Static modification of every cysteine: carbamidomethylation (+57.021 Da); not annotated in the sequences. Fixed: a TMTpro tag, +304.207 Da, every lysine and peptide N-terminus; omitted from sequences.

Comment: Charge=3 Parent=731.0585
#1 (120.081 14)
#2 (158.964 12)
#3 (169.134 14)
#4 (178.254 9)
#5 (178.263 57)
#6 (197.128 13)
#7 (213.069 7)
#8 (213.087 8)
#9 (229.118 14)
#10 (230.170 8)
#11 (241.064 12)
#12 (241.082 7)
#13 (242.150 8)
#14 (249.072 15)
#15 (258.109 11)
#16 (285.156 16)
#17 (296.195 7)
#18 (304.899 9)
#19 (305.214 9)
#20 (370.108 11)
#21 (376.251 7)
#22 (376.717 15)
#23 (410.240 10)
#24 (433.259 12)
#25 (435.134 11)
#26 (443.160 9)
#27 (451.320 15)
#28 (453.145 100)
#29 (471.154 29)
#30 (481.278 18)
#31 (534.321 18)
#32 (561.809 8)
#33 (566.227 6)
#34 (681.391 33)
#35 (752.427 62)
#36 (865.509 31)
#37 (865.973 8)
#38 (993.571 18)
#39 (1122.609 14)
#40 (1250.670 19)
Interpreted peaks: y2 at 249.072 | b1 at 376.251 | b3 at 534.321 | b4 at 681.391 | b5 at 752.427 | b6 at 865.509 | b7 at 993.571 | b8 at 1122.609 | b9 at 1250.670 | VNA internal at 285.156 | PVV internal at 296.195 | PVVN internal at 410.240 | PVVNA internal at 481.278 | imm. F at 120.081 | whole tag at 305.214
Leading candidate: ASAFALQEQPVVNAVIDD, 0.99
Theoretical neutral mass: 2190.1493 Da | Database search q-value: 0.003 | Species: Mus musculus | Neutral mass: 2190.154 Da

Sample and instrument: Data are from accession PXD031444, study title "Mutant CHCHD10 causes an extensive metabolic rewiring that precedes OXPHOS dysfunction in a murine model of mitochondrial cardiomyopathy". The origin of the sample is Mus musculus. Conditions of this sample: material: heart. Digest: trypsin. Acquisition: HCD on Orbitrap Fusion Lumos.